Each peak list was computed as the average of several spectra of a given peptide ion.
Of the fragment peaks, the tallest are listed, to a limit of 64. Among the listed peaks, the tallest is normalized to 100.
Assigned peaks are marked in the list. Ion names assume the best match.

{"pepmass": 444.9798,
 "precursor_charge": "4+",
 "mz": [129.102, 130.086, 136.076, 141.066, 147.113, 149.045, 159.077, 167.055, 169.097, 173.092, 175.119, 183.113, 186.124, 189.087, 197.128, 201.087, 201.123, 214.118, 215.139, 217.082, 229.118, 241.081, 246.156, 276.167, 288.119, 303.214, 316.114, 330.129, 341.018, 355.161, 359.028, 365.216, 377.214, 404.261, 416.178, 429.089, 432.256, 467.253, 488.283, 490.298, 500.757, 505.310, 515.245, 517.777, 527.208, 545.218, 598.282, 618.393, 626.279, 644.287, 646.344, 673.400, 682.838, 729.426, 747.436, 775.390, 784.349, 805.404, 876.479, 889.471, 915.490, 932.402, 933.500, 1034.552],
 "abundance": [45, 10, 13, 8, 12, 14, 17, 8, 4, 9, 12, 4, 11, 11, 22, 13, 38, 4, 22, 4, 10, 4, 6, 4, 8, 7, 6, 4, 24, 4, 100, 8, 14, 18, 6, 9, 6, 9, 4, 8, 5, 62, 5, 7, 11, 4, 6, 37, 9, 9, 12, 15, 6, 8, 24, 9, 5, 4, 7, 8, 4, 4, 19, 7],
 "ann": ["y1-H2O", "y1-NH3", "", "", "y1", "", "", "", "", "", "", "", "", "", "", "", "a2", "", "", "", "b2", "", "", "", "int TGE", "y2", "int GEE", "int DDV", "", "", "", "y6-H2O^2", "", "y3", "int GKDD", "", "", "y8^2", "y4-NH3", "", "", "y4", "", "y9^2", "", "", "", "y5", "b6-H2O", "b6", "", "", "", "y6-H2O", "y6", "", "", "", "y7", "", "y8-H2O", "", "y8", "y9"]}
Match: VEGKDDVTGEELTTRK
Estimated probability: 99%
Other candidates: none
Mods: none
Theoretical neutral mass: 1775.8901 Da
Intensity explained: 46%
Protein: Adenylate kinase (adk, P69441)
Position in protein: 142-157
Species: Escherichia coli

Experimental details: organism=Escherichia coli. These are HCD spectra.